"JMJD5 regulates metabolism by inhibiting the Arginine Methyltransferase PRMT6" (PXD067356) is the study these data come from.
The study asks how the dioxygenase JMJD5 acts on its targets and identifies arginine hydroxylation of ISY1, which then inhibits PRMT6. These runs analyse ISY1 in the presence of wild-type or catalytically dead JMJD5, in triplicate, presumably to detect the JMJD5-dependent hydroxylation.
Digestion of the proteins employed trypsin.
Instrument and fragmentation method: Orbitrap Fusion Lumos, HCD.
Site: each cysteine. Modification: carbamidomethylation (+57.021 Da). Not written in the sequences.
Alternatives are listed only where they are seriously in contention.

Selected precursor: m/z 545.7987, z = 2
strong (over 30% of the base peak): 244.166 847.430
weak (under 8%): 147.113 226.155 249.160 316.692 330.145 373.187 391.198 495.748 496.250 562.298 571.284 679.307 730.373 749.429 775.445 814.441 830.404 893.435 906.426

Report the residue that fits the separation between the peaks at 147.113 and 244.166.
A difference of 97.053 is observed; it matches proline (P), residue mass 97.053.

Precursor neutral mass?
The expression (m/z − 1.00728) × 2 evaluates to 1089.583 Da.

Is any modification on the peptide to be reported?
The answer is no.

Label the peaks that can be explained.
147.11 is y1+ +K, 244.17 is y2+ +P, 814.44 is y7+, 562.30 is b4+, 847.43 is b7+ +LGD, 226.16 is y2-H2O+, 830.40 is b7-NH3+, 249.16 is a2+

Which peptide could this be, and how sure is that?
YLERLGDPK
Confidence: 99%

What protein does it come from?
UDP-N-acetylglucosamine transferase subunit ALG13 (ALG13, Q9NP73, Homo sapiens), residues 287 to 295 (other genes whose proteins hold it: 1).

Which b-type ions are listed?
b4 and b7.